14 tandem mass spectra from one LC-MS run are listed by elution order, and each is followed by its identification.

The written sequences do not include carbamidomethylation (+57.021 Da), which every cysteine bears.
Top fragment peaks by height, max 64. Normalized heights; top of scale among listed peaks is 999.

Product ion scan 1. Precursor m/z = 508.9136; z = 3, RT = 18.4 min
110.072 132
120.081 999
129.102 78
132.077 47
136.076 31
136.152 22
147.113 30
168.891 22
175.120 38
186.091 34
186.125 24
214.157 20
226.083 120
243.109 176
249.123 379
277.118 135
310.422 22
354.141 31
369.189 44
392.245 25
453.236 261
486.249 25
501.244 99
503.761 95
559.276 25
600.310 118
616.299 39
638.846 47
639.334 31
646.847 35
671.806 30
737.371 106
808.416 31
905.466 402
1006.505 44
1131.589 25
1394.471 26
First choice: FENQTPAHVYYR 0.99
Calculated monoisotopic mass: 1523.7157 Da; Taxon: Homo sapiens; Observed mass: 1523.719 Da; Order taken from the database: F1-E2, N3-Q4
Fragment matches: 175.12 = y1, 501.24 = y3, 600.31 = y4, 737.37 = y5, 369.19 = y5^2+, 808.42 = y6, 905.47 = y7, 453.24 = y7^2+, 1006.51 = y8, 503.76 = y8^2+, 277.12 = b2, 559.28 = y9-NH3^2+, 616.30 = y10-NH3^2+, 249.12 = a2, 243.11 = internal-NQ, 110.07 = Imm-H, 120.08 = Imm-F, 136.08 = Imm-Y

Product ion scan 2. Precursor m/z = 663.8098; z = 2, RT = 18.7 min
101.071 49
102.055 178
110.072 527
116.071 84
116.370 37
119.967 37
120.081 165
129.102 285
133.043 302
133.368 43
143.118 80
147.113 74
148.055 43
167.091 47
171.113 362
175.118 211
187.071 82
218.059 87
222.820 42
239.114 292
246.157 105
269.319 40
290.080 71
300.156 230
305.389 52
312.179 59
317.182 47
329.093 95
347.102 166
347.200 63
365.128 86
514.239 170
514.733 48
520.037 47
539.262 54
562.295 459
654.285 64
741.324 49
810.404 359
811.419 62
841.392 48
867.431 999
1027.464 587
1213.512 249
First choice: LGECGFTSQTAR 0.99
Calculated monoisotopic mass: 1325.6034 Da; Taxon: Homo sapiens; Observed mass: 1325.605 Da; Order taken from the database: F6-T7, S8-Q9
Fragment matches: 175.12 = y1, 246.16 = y2, 347.20 = y3, 562.30 = y5, 810.40 = y7, 867.43 = y8, 1027.46 = y9, 514.24 = y9^2+, 1213.51 = y11, 171.11 = b2, 300.16 = b3, 143.12 = a2, 187.07 = internal-GE, 218.06 = internal-CG, 290.08 = internal-EC, 329.09 = internal-GEC-H2O, 347.10 = internal-GEC, 365.13 = internal-CGF, 101.07 = Imm-Q, 102.06 = Imm-E, 120.08 = Imm-F, 133.04 = Imm-C(cam)

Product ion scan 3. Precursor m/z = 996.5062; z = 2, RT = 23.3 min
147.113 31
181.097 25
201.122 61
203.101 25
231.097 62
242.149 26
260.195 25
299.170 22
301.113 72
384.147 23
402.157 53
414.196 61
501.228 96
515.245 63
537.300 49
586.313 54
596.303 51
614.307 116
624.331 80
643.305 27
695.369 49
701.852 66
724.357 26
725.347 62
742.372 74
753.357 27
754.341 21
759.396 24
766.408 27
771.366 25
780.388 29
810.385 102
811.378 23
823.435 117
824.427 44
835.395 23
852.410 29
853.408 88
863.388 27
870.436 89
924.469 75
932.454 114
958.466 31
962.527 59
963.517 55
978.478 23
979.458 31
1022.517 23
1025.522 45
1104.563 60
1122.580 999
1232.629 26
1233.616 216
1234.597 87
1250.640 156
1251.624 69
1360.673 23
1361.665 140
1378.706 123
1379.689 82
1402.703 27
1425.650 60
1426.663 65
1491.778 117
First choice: VTN[Deamidated]GQLQQPTTGAASGGYIK 0.90; else VTNGQ[Deamidated]LQQPTTGAASGGYIK 0.05
Calculated monoisotopic mass: 1990.9960 Da; Taxon: Homo sapiens; Observed mass: 1990.998 Da; Order taken from the database: V1-T2, N3-Q5, G16-Y18
Fragment matches under the best match: 147.11 = y1, 260.20 = y2, 537.30 = y5, 624.33 = y6, 695.37 = y7, 766.41 = y8, 823.44 = y9, 924.47 = y10, 1025.52 = y11, 1122.58 = y12, 1250.64 = y13, 1378.71 = y14, 1491.78 = y15, 201.12 = b2, 501.23 = b5, 614.31 = b6, 742.37 = b7, 870.44 = b8, 1104.56 = y12-H2O, 1232.63 = y13-H2O, 1233.62 = y13-NH3, 1360.67 = y14-H2O, 1361.67 = y14-NH3, 596.30 = b6-H2O, 724.36 = b7-H2O, 725.35 = b7-NH3, 852.41 = b8-H2O, 853.41 = b8-NH3, 203.10 = internal-TT, 242.15 = internal-QL, 299.17 = internal-GQL, 301.11 = internal-N[Deamidated]GQ, 402.16 = internal-TN[Deamidated]GQ, 414.20 = internal-N[Deamidated]GQL

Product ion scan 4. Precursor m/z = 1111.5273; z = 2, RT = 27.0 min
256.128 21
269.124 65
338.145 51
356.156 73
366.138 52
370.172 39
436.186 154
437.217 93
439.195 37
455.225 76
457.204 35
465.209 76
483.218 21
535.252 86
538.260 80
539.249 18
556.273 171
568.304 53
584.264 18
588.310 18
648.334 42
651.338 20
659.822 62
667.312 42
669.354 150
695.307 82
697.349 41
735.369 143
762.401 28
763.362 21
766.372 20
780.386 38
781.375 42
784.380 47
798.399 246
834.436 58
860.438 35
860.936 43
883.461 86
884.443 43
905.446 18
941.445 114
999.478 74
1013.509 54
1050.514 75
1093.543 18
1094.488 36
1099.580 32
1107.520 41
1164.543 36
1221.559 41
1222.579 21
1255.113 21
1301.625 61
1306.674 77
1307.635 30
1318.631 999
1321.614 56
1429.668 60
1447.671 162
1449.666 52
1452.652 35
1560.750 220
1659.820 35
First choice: [Acetyl]-M[Oxidation]TANSVLEPGNSEVSLVCEK 0.90
Calculated monoisotopic mass: 2221.0243 Da; Taxon: Homo sapiens; Observed mass: 2221.040 Da; Order taken from the database: M1-S5, S12-E13, C18-K20
Fragment matches: 436.19 = y3, 535.25 = y4, 648.33 = y5, 735.37 = y6, 834.44 = y7, 1050.51 = y9, 1164.54 = y10, 1221.56 = y11, 1318.63 = y12, 659.82 = y12^2+, 1447.67 = y13, 1560.75 = y14, 1659.82 = y15, 1429.67 = y13-H2O, 269.12 = internal-PGN, 356.16 = internal-PGNS, 584.26 = internal-PGNSEV

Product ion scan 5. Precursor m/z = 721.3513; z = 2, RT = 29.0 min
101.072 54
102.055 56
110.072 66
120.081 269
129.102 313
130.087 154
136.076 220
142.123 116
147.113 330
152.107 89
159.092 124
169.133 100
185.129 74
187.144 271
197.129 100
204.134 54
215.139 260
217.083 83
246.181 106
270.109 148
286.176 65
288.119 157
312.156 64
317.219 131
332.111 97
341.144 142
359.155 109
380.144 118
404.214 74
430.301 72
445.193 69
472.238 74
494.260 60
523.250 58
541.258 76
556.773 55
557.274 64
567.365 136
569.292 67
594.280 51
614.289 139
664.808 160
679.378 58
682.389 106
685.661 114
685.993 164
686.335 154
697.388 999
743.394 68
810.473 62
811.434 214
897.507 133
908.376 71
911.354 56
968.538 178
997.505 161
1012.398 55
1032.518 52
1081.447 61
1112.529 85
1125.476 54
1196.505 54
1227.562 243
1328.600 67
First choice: LTN[Deamidated]DWEDHLAVK 0.99
Calculated monoisotopic mass: 1440.6885 Da; Observed mass: 1440.688 Da; Order taken from the database: none
Fragment matches: 147.11 = y1, 246.18 = y2, 317.22 = y3, 430.30 = y4, 567.37 = y5, 682.39 = y6, 811.43 = y7, 997.51 = y8, 1112.53 = y9, 556.77 = y9^2+, 1227.56 = y10, 614.29 = y10^2+, 1328.60 = y11, 664.81 = y11^2+, 215.14 = b2, 445.19 = b4, 1012.40 = b8, 1125.48 = b9, 1196.51 = b10, 129.10 = y1-H2O, 130.09 = y1-NH3, 197.13 = b2-H2O, 312.16 = b3-H2O, 187.14 = a2, 332.11 = internal-TN[Deamidated]D, 102.06 = Imm-E, 110.07 = Imm-H, 159.09 = Imm-W, 557.27 = y9^2+ isotope

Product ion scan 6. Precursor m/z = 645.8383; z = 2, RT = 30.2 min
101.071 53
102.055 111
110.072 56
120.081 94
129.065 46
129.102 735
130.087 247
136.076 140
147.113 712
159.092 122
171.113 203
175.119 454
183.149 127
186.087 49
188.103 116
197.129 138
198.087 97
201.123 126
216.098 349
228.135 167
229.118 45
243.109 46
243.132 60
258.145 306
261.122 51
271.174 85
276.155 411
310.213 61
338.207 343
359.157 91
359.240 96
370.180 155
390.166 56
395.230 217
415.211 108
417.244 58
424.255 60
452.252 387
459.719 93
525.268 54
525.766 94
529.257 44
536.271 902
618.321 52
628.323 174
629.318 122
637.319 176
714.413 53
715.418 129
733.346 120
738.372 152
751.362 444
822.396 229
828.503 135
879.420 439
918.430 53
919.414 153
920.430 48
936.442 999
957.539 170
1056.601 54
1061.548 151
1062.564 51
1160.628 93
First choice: QILGGANTPYEK 0.99
Calculated monoisotopic mass: 1289.6616 Da; Taxon: Homo sapiens; Observed mass: 1289.662 Da; Order taken from the database: Q1-I2, P9-Y10
Fragment matches: 147.11 = y1, 276.16 = y2, 536.27 = y4, 637.32 = y5, 751.36 = y6, 822.40 = y7, 879.42 = y8, 936.44 = y9, 525.27 = y10^2+, 129.10 = y1-H2O, 130.09 = y1-NH3, 258.15 = y2-H2O, 733.35 = y6-H2O, 918.43 = y9-H2O, 919.41 = y9-NH3, 459.72 = y9-H2O^2+, 338.21 = b3-NH3, 395.23 = b4-NH3, 452.25 = b5-NH3, 738.37 = b8-NH3, 101.07 = a1, 129.07 = internal-GA, 171.11 = internal-LG, 186.09 = internal-AN, 188.10 = internal-NT-CO, 198.09 = internal-NT-H2O, 216.10 = internal-NT, 228.14 = internal-LGG, 243.11 = internal-GAN, 261.12 = internal-PY, 390.17 = internal-PYE, 102.06 = Imm-E, 136.08 = Imm-Y

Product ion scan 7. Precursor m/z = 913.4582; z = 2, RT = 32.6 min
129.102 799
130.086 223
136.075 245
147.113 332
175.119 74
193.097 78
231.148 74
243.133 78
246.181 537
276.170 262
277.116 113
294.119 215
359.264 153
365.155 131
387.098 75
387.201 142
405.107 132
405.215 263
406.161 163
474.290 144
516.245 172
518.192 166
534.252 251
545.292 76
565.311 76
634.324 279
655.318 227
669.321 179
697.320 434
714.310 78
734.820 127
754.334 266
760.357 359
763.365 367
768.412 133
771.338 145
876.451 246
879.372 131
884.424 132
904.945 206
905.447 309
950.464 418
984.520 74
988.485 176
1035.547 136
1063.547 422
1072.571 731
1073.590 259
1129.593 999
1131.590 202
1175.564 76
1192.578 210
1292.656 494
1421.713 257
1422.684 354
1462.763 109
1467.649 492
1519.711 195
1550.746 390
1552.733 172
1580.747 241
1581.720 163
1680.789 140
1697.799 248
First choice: KFEEYGPVIECDIVK 0.99
Calculated monoisotopic mass: 1824.8968 Da; Observed mass: 1824.902 Da; Order taken from the database: P7-V8
Fragment matches: 147.11 = y1, 246.18 = y2, 359.26 = y3, 474.29 = y4, 634.32 = y5, 763.37 = y6, 876.45 = y7, 1072.57 = y9, 1129.59 = y10, 1292.66 = y11, 1421.71 = y12, 1550.75 = y13, 1697.80 = y14, 276.17 = b2, 405.22 = b3, 534.25 = b4, 697.32 = b5, 754.33 = b6, 950.46 = b8, 1063.55 = b9, 1192.58 = b10, 1467.65 = b12, 1580.75 = b13, 129.10 = y1-H2O, 130.09 = y1-NH3, 1680.79 = y14-NH3, 387.20 = b3-H2O, 516.25 = b4-H2O, 1175.56 = b10-NH3, 669.32 = a5, 1035.55 = a9, 1552.73 = a13, 904.95 = precursor-NH3^2+, 243.13 = internal-IE, 277.12 = internal-FE, 387.10 = internal-ECD-H2O, 405.11 = internal-ECD, 406.16 = internal-FEE, 518.19 = internal-IECD, 714.31 = internal-PVIECD, 136.08 = Imm-Y, 905.45 = precursor-NH3^2+ isotope

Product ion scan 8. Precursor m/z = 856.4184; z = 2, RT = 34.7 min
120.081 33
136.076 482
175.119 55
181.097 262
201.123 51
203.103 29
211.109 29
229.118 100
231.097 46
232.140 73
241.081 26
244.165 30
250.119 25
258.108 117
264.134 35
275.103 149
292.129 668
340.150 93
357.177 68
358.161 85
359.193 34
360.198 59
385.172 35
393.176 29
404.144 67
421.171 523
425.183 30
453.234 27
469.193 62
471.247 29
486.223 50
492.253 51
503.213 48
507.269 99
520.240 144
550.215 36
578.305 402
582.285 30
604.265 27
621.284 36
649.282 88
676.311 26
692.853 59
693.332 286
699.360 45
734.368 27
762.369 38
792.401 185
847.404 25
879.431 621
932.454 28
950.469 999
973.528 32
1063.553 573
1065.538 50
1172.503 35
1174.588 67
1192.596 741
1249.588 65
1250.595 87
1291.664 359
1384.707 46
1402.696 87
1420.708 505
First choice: YQEVEIASVDAFQGR 0.99
Calculated monoisotopic mass: 1710.8213 Da; Taxon: Homo sapiens; Observed mass: 1710.822 Da; Order taken from the database: Y1-Q2
Fragment matches: 175.12 = y1, 232.14 = y2, 360.20 = y3, 507.27 = y4, 578.31 = y5, 693.33 = y6, 792.40 = y7, 879.43 = y8, 950.47 = y9, 1063.55 = y10, 1192.60 = y11, 1291.66 = y12, 1420.71 = y13, 292.13 = b2, 421.17 = b3, 520.24 = b4, 649.28 = b5, 762.37 = b6, 676.31 = y6-NH3, 932.45 = y9-H2O, 1174.59 = y11-H2O, 1402.70 = y13-H2O, 275.10 = b2-NH3, 404.14 = b3-NH3, 503.21 = b4-NH3, 264.13 = a2, 393.18 = a3, 621.28 = a5, 734.37 = a6, 201.12 = internal-EV-CO, 211.11 = internal-EV-H2O, 229.12 = internal-EV, 258.11 = internal-QE, 340.15 = internal-EVE-H2O, 357.18 = internal-QEV, 358.16 = internal-EVE, 471.25 = internal-EVEI, 486.22 = internal-QEVE, 120.08 = Imm-F, 136.08 = Imm-Y

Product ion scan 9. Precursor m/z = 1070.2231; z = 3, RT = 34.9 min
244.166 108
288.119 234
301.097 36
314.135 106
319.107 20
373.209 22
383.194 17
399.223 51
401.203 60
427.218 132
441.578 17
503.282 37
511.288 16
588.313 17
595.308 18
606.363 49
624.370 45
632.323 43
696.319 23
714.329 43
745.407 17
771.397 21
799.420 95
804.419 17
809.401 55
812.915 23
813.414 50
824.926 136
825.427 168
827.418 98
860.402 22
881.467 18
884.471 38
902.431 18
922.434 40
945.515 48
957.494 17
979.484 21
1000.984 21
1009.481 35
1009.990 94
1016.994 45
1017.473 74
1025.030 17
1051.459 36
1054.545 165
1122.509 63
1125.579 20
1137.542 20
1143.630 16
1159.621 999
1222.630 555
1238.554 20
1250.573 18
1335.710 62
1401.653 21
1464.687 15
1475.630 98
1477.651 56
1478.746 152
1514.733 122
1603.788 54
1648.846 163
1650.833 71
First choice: WAAIRDKYRSEALPTDLPAPSAPDLTEPK 0.90
Calculated monoisotopic mass: 3207.6564 Da; Taxon: Homo sapiens; Observed mass: 3207.647 Da; Order taken from the database: W1-R9, S10-A12, P14-D16, S21-A22, P23-T26, P28-K29
Fragment matches: 244.17 = y2, 373.21 = y3, 799.42 = y7, 957.49 = y9, 1054.55 = y10, 1125.58 = y11, 1222.63 = y12, 1335.71 = y13, 1648.85 = y16, 824.93 = y16^2+, 881.47 = y17^2+, 1025.03 = y20^2+, 427.22 = y8-NH3^2+, 288.12 = internal-SEA, 314.14 = internal-PTD, 401.20 = internal-SEAL, 595.31 = internal-PTDLPA, 825.43 = y16^2+ isotope

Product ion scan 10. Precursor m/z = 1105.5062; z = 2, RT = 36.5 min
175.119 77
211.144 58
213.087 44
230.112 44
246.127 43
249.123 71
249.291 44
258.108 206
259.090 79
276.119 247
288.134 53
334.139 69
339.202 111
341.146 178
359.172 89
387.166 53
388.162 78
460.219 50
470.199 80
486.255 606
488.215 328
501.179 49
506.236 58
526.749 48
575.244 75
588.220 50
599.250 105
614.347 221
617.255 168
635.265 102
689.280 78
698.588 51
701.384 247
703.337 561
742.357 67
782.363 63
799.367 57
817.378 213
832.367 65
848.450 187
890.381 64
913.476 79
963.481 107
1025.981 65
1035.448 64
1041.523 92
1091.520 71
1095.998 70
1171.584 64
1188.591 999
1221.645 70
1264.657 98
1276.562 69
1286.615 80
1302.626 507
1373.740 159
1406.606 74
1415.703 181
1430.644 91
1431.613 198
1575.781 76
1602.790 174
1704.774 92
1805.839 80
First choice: EFGATECINPQDFSKPIQE 0.99
Calculated monoisotopic mass: 2208.9997 Da; Taxon: Homo sapiens; Observed mass: 2208.998 Da; Order taken from the database: E1-G3, P16-I17, Q18-E19
Fragment matches: 276.12 = y2, 486.26 = y4, 614.35 = y5, 701.38 = y6, 848.45 = y7, 963.48 = y8, 1091.52 = y9, 1188.59 = y10, 1302.63 = y11, 1415.70 = y12, 1704.77 = y14, 1805.84 = y15, 334.14 = b3, 635.27 = b6, 258.11 = y2-H2O, 259.09 = y2-NH3, 387.17 = b4-H2O, 488.22 = b5-H2O, 617.26 = b6-H2O, 890.38 = b8-H2O, 249.12 = a2, 211.14 = internal-PI, 230.11 = internal-GAT, 339.20 = internal-PIQ, 341.15 = internal-PQD, 388.16 = internal-CIN, 575.24 = internal-PQDFS, 703.34 = internal-PQDFSK

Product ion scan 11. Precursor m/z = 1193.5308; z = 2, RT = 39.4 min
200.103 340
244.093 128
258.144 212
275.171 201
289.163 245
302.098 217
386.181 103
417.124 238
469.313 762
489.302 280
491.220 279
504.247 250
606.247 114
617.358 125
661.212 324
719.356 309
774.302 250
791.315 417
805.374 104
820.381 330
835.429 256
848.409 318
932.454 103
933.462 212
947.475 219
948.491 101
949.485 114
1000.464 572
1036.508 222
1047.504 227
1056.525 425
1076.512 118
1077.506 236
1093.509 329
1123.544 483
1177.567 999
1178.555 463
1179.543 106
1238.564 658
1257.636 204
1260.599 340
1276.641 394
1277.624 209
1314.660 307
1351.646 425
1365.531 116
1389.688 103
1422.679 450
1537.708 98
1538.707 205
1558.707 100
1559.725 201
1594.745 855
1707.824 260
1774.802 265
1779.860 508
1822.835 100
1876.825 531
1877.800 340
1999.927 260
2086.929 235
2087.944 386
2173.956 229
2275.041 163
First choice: DGEDFNLGDALDSSNSMQTIQK at M+1 0.90
Calculated monoisotopic mass: 2384.0438 Da; Taxon: Homo sapiens; Observed mass: 2385.047 Da (M+1 peak); Order taken from the database: D1-E3, F5-N6, S16-M17, T19-I20, Q21-K22
Fragment matches: 275.17 = y2, 489.30 = y4, 617.36 = y5, 835.43 = y7, 949.49 = y8, 1036.51 = y9, 1123.54 = y10, 1238.56 = y11, 1351.65 = y12, 1422.68 = y13, 1537.71 = y14, 1594.75 = y15, 1707.82 = y16, 302.10 = b3, 417.12 = b4, 791.32 = b7, 258.14 = y2-NH3, 932.45 = y8-NH3, 661.21 = b6-NH3, 774.30 = b7-NH3, 244.09 = internal-GDA, 933.46 = y8-NH3 isotope, 1538.71 = y14 isotope

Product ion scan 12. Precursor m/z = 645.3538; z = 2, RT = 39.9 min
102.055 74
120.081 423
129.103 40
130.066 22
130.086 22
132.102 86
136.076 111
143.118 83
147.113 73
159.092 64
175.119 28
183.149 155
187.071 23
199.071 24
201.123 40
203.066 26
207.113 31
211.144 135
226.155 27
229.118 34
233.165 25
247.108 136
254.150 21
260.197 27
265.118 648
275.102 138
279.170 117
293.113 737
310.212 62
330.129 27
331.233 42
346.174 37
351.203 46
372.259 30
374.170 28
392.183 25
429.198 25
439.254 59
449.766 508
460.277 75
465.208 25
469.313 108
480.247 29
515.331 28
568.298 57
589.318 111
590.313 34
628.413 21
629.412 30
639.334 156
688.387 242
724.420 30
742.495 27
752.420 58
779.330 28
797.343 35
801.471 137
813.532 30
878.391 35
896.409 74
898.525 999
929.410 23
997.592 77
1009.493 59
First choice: EYVPLVEEALK 0.99
Calculated monoisotopic mass: 1288.6915 Da; Taxon: Homo sapiens; Observed mass: 1288.693 Da; Order taken from the database: E1-Y2
Fragment matches: 147.11 = y1, 260.20 = y2, 331.23 = y3, 460.28 = y4, 589.32 = y5, 688.39 = y6, 801.47 = y7, 898.53 = y8, 449.77 = y8^2+, 997.59 = y9, 293.11 = b2, 392.18 = b3, 129.10 = y1-H2O, 130.09 = y1-NH3, 275.10 = b2-H2O, 374.17 = b3-H2O, 102.06 = a1, 265.12 = a2, 183.15 = internal-PL-CO, 201.12 = internal-VE-CO, 211.14 = internal-PL, 229.12 = internal-VE, 310.21 = internal-VPL, 330.13 = internal-EEA, 429.20 = internal-VEEA, 439.25 = internal-PLVE, 568.30 = internal-PLVEE, 639.33 = internal-PLVEEA, 136.08 = Imm-Y

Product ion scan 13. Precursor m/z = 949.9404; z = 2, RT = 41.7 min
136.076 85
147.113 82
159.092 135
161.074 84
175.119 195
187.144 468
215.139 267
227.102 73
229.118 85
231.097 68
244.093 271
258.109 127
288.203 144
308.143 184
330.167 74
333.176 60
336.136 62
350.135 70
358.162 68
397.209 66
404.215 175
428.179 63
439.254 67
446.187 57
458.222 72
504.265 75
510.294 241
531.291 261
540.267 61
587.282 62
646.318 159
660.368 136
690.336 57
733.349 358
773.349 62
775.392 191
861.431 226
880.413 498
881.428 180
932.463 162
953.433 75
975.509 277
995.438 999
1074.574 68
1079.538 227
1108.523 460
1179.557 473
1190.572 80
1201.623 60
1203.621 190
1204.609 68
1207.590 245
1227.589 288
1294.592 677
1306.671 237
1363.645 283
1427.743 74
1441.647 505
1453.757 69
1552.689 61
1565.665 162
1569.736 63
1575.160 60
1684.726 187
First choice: TLDQFDAIDFSDNEIR 0.99
Calculated monoisotopic mass: 1897.8694 Da; Taxon: Homo sapiens; Observed mass: 1897.866 Da; Order taken from the database: T1-L2, N13-E14
Fragment matches: 175.12 = y1, 288.20 = y2, 531.29 = y4, 646.32 = y5, 733.35 = y6, 880.41 = y7, 995.44 = y8, 1108.52 = y9, 1179.56 = y10, 1294.59 = y11, 1441.65 = y12, 1569.74 = y13, 1684.73 = y14, 215.14 = b2, 330.17 = b3, 458.22 = b4, 1552.69 = y13-NH3, 587.28 = b5-H2O, 773.35 = b7-H2O, 187.14 = a2, 229.12 = internal-LD, 244.09 = internal-DQ, 350.14 = internal-DFS

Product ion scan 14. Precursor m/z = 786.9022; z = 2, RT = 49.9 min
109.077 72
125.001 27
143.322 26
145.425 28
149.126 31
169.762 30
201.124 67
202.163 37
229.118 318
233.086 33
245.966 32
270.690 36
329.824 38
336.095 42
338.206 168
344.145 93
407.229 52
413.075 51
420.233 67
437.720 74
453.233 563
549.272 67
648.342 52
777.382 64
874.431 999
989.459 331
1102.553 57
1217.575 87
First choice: QLLDLDPEVECLK at M+1 0.90
Calculated monoisotopic mass: 1570.7913 Da; Taxon: Homo sapiens; Observed mass: 1571.790 Da (M+1 peak); Order taken from the database: Q1-L3, C11-K13
Fragment matches: 420.23 = y3, 549.27 = y4, 648.34 = y5, 777.38 = y6, 874.43 = y7, 437.72 = y7^2+, 989.46 = y8, 1102.55 = y9, 1217.58 = y10, 338.21 = b3-NH3, 453.23 = b4-NH3, 201.12 = internal-LD-CO, 229.12 = internal-LD, 344.15 = internal-DLD

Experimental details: Sample origin: Homo sapiens. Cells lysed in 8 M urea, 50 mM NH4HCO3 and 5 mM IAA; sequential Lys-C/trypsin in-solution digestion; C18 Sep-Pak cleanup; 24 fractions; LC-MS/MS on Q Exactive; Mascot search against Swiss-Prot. The sample: run type: fraction series; strain: Hep3B; material: cells; health: hepatocellular carcinoma; method: Q Exactive, data-dependent LC-MS/MS; fraction: fraction 1. Ion dissociation was performed by HCD.